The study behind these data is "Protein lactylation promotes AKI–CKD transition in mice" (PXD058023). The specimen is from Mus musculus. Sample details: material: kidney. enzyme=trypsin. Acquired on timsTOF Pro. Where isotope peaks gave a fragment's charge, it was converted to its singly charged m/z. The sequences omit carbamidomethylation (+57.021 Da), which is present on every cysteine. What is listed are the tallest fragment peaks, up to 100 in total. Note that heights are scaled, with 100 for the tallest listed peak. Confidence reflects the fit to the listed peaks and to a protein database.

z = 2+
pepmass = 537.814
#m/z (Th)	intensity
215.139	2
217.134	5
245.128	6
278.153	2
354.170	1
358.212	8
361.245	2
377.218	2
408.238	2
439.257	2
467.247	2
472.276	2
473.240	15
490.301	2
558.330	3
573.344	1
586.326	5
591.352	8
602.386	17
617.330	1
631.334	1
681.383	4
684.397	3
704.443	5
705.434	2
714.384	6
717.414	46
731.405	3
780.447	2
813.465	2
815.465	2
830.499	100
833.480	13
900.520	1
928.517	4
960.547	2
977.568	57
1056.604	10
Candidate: PFLDIQK[+86.0368]K 90%
Modified residues: hydroxyisobutyrylation on K7 | Calculated mass: 1073.6121 Da | Explained intensity: 80% | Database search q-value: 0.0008 | Protein: NADH dehydrogenase [ubiquinone] iron-sulfur protein 5 (Ndufs5, Q99LY9) | Position in protein: 2-9 | Neutral mass: 1073.613 Da | Order taken from the database: none
What each peak is: 217.134: a2, 245.128: b2, 358.212: b3, 361.245: y2, 472.276: y3-NH3, 473.240: b4, 558.330: a5, 586.326: b5, 602.386: y4, 714.384: b6, 717.414: y5, 813.465: y6-NH3, 830.499: y6, 900.520: a7, 928.517: b7, 960.547: y7-NH3, 977.568: y7